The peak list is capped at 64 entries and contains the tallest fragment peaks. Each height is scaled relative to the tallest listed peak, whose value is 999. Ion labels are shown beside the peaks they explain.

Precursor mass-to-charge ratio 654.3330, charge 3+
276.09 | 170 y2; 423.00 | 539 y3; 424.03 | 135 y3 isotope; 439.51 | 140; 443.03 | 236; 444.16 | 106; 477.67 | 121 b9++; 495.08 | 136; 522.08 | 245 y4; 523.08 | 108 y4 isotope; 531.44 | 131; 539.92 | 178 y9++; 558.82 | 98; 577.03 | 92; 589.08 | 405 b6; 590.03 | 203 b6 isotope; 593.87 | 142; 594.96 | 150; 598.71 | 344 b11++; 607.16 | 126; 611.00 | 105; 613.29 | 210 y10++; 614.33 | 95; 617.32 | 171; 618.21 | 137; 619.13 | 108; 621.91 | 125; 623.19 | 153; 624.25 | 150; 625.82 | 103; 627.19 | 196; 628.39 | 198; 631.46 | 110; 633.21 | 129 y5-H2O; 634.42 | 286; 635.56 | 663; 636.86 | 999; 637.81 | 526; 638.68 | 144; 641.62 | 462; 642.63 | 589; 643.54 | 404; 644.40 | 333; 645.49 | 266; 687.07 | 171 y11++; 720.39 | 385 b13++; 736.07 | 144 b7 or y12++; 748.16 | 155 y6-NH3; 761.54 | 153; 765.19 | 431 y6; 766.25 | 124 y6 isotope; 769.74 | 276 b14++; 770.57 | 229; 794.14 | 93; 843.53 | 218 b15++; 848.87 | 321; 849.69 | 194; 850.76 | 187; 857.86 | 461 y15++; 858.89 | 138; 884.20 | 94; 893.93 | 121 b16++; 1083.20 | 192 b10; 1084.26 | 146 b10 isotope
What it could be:
#1 FVADGVFFAELNEVFTR (0.99)
PTMs: none
Molecular formula: C93H133N21O26
Calculated monoisotopic mass: 1959.9731 Da
Backbone bonds with an ion: 11 of 16
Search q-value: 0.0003

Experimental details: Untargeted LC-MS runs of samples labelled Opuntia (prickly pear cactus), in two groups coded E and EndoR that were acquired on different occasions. Cleaved with trypsin. Fragmentation = CID. Expect fragment mass errors of up to 0.5 m/z.